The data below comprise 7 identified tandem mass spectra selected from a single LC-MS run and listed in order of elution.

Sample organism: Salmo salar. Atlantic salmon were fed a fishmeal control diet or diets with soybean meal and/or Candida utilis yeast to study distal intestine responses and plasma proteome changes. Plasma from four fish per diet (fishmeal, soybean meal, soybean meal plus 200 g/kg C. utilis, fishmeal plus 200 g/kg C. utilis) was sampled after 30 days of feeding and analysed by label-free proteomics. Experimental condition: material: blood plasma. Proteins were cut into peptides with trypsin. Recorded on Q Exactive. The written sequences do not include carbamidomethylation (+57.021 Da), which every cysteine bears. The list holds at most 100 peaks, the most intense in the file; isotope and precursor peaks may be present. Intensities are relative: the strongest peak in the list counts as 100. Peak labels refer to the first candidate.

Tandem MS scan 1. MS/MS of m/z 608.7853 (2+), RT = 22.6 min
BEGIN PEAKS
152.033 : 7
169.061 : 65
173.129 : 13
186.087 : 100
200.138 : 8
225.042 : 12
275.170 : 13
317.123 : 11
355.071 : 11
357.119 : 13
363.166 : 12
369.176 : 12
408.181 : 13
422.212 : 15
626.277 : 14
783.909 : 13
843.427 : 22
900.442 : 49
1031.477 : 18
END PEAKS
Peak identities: 275.17: y2 +KQ, 843.43: y8, 422.21: y8 2+, 900.44: y9 +G, 1031.48: y10 +M, 186.09: b2 +GQ, 317.12: b3 +M, 169.06: b2-NH3, 357.12: b4-NH3, 200.14: internal AK, 369.18: internal PAAE
Match: GQMGPAAEEAKQ, probability 85%
Formula: C49H81N15O19S | Measured neutral mass: 1215.556 Da | Cleavage: one end was not made by the enzyme

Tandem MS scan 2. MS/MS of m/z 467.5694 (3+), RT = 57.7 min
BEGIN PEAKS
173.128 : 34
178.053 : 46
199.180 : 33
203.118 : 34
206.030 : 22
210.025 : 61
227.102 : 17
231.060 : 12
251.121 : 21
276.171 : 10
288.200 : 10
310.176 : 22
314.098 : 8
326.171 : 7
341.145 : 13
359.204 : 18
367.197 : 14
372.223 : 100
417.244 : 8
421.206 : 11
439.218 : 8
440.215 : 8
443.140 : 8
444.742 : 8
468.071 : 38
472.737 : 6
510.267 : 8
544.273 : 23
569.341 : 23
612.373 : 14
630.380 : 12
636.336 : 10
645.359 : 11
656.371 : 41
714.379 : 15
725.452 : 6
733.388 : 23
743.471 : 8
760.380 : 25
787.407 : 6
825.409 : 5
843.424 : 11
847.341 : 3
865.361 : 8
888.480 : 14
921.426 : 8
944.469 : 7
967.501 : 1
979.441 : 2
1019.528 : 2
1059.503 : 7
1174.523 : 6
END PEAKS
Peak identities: 310.18: y2 +YK, 439.22: y3 +E, 714.38: y5 +FK, 843.42: y6 +E, 944.47: y7 +T, 472.74: y7 2+, 1059.50: y8 +D, 1174.52: y9 +D, 421.21: y3-H2O, 825.41: y6-H2O, 199.18: a2
Match: LLDDTEFKEYK, probability 99%
Formula: C64H97N13O22 | Protein: Apolipoprotein A-I (APOA1, B5XBH3) | Measured neutral mass: 1399.686 Da | Cleavage: one end was not made by the enzyme

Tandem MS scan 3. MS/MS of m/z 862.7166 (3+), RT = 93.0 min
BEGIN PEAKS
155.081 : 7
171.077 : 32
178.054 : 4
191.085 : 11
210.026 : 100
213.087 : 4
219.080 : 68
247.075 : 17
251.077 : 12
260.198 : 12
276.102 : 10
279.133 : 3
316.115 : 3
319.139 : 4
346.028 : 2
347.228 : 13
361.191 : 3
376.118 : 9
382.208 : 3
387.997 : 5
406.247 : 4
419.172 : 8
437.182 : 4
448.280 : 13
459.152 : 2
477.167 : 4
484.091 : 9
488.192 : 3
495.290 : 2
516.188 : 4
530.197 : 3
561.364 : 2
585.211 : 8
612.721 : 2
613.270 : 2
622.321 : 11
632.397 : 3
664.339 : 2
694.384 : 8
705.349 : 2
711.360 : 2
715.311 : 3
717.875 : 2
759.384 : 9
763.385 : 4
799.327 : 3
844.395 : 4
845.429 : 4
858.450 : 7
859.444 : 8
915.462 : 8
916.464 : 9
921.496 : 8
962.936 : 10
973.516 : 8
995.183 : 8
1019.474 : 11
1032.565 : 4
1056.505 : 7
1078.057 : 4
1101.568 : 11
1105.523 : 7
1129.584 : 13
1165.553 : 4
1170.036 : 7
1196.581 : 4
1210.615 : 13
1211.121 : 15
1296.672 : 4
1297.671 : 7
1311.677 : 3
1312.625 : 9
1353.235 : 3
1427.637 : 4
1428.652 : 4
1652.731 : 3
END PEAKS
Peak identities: 406.25: y3 +MKK, 622.32: y5 +SE, 759.38: y6 +H, 858.45: y7 +V, 1165.55: y9 +FC, 1312.63: y10 +F, 1427.64: y11 +D, 962.94: y15 2+, 1019.47: y16 2+ +L, 1105.52: y18 2+ +TA, 1170.04: y19 2+ +E, 247.08: b2 +DM, 376.12: b3 +E, 477.17: b4 +T, 459.15: b4-H2O, 530.20: b5-H2O, 219.08: a2, 1428.65: y11 iso1
Match: DMETALCLSHDFFCVHSEMKK via the M+1 peak, probability 99%
Formula: C110H169N29O35S4 | Measured neutral mass: 2585.128 Da (M+1 peak)

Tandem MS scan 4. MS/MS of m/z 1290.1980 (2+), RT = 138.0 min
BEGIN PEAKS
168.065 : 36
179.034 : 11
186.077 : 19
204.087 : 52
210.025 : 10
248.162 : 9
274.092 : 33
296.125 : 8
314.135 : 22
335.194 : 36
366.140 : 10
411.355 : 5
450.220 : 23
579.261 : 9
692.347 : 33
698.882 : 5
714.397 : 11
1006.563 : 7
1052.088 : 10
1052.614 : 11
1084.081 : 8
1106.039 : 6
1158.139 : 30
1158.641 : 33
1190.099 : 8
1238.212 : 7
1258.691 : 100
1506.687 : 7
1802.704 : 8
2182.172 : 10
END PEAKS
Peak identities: 248.16: y2 +TK, 335.19: y3 +S, 450.22: y4 +D, 579.26: y5 +E, 692.35: y6 +L, 1084.08: y18 2+, 296.13: internal PDT-H2O, 314.14: internal PDT
Match: SLPDTIM(ox)LNRPFLLFILEDSTK, probability 85%
Formula: C118H191N27O35S | Protein: Alpha-1-antitrypsin homolog (LOC106608112, A0A1S3SAE4) | Measured neutral mass: 2578.381 Da | Cleavage: one end was not made by the enzyme

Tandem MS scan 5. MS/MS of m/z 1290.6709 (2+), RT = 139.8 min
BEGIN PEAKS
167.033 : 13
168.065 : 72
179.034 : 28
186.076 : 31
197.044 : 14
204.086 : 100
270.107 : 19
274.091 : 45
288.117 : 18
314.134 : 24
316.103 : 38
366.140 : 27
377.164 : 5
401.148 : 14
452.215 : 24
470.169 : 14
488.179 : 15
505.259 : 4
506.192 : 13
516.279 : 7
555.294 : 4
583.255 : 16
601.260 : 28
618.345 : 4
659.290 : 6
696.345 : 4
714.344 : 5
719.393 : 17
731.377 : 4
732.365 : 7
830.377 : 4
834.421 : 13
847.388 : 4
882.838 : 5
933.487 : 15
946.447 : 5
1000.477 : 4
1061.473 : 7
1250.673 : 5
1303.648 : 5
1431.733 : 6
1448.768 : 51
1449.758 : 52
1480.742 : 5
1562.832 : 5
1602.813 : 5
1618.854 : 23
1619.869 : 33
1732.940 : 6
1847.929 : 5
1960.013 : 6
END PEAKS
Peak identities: 618.35: y5, 719.39: y6 +T, 834.42: y7 +D, 933.49: y8 +V, 1250.67: y11 +GFI, 1448.77: y13 +PT, 1618.85: y15 +GL, 288.12: b3 +DAT, 506.19: b5 +MS, 732.37: b7 +IL, 847.39: b8 +D, 1431.73: y13-NH3, 270.11: b3-H2O, 401.15: b4-H2O, 488.18: b5-H2O, 601.26: b6-H2O, 714.34: b7-H2O, 516.28: internal PTGFI, 1619.87: y15 iso1
Match: DATMSILDIGLPTGFIVDTDDLKK via the M+2 peak, probability 90%
Formula: C114H188N26O39S | Protein: Complement C3 (LOC106605128, A0ABM3ETF7) | Measured neutral mass: 2579.327 Da (M+2 peak)

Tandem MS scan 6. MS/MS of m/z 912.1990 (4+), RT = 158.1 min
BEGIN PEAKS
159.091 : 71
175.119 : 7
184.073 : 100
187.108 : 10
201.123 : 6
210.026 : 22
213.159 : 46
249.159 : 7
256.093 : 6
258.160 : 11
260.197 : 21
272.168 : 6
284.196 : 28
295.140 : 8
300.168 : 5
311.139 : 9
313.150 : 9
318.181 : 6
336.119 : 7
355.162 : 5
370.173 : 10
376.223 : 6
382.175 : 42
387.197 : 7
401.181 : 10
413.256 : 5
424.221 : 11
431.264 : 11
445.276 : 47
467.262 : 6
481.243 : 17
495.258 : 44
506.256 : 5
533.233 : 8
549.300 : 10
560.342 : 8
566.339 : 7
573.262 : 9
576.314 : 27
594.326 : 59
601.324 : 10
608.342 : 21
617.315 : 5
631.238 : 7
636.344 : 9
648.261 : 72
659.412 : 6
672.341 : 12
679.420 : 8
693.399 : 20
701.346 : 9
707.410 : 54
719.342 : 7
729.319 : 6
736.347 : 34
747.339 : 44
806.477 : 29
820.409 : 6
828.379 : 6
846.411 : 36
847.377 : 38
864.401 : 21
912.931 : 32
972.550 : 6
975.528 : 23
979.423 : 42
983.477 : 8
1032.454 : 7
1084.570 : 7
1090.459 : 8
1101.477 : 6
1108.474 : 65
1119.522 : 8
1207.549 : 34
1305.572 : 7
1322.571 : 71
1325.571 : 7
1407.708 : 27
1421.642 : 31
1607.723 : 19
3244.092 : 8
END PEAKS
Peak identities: 260.20: y2 +LK, 445.28: y4 +GQ, 576.31: y5 +M, 736.35: y6 +C, 864.40: y7 +Q, 979.42: y8 +D, 1108.47: y9 +E, 1207.55: y10 +V, 1322.57: y11 +D, 1421.64: y12 +V, 1607.72: y13 +W, 213.16: b2 +LV, 284.20: b3 +A, 431.26: b4 +F, 594.33: b5 +Y, 707.41: b6 +I, 806.48: b7 +V, 847.38: y7-NH3, 1090.46: y9-H2O, 413.26: b4-H2O, 972.55: b9-H2O, 679.42: a6, 201.12: internal SL, 295.14: internal PSQ-H2O, 300.17: internal LW, 311.14: internal FY, 313.15: internal PSQ, 318.18: internal VAF, 336.12: internal GYD, 370.17: internal PSQG, 376.22: internal YIV, 382.18: internal AFY, 401.18: internal WVD, 424.22: internal FYI, 481.24: internal VAFY, 495.26: internal AFYI, 533.23: internal PSQGY, 648.26: internal PSQGYD, 159.09: immonium W
Match: LVAFYIVPSQGYDVVADSLWVDVEDQCMGQLK via the M+1 peak, probability 98%
Formula: C165H250N38O51S2 | Protein: Complement C3 (LOC106569365, A0A1S3LZ12) | Measured neutral mass: 3644.767 Da (M+1 peak)

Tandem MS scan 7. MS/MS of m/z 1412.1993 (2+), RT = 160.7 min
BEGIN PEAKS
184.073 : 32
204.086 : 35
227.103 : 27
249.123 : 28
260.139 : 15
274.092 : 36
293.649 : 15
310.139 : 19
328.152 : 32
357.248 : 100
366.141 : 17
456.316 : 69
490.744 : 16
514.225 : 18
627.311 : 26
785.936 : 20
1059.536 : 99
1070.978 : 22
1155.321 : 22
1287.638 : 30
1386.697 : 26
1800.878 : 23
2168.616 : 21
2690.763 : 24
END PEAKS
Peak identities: 357.25: y3 +PLK, 456.32: y4 +V, 1059.54: y11, 1287.64: y13 +EV, 1386.70: y14 +V, 1800.88: y17 +WDL, 249.12: b2 +TF, 227.10: internal PE, 310.14: internal PET-H2O, 328.15: internal PET, 514.23: internal PETW, 627.31: internal PETWI
Match: TFFPETWIWDLVEVGESGSADVPLK via the M+1 peak, probability 90%
Formula: C133H192N28O40 | Protein: Alpha-2-macroglobulin (LOC106612537, A0ABM3FAY5) | Measured neutral mass: 2822.384 Da (M+1 peak)